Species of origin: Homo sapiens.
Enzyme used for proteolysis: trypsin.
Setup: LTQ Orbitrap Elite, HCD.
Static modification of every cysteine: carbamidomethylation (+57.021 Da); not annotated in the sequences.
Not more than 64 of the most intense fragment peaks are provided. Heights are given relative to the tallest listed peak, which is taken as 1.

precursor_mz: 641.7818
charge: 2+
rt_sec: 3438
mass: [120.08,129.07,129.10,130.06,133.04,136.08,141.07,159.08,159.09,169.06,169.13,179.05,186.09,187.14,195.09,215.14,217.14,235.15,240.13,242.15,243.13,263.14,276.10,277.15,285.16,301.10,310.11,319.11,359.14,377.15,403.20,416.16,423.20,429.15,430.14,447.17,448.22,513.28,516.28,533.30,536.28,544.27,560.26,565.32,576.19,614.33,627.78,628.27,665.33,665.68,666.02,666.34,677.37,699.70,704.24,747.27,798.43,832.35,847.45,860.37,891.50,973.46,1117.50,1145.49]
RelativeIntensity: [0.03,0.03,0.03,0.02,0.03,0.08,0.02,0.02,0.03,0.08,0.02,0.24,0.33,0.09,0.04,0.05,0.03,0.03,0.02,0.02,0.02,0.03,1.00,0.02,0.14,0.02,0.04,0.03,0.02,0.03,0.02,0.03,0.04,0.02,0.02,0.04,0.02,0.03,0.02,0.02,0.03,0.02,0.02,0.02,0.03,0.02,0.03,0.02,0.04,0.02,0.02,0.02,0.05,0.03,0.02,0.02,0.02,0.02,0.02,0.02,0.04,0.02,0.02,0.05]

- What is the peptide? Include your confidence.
  GQVYLQCGTPC (prob. 99%)

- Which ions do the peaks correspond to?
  {"133.04": "C(cam) immonium", "136.08": "Y immonium", "141.07": "internal GT-18", "159.08": "internal GT", "169.06": "b2-17", "179.05": "y1", "186.09": "b2", "235.15": "internal VY-28", "242.15": "internal LQ", "263.14": "internal VY", "276.10": "y2", "277.15": "internal YL", "285.16": "b3", "301.10": "internal CGT-18", "319.11": "internal CGT", "359.14": "y3-18", "377.15": "y3", "416.16": "y4-18", "447.17": "internal QCGT", "448.22": "b4", "544.27": "b5-17", "576.19": "y5-18", "704.24": "y6-18"}

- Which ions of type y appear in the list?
  y1, y2 and y3.

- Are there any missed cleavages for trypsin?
  None present.

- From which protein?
  von Willebrand factor (VWF, P04275), residues 655 to 665.

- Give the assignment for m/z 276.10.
  The ion at m/z 276.10 is y2, corresponding to the last 2 residues (PC), charge 1+.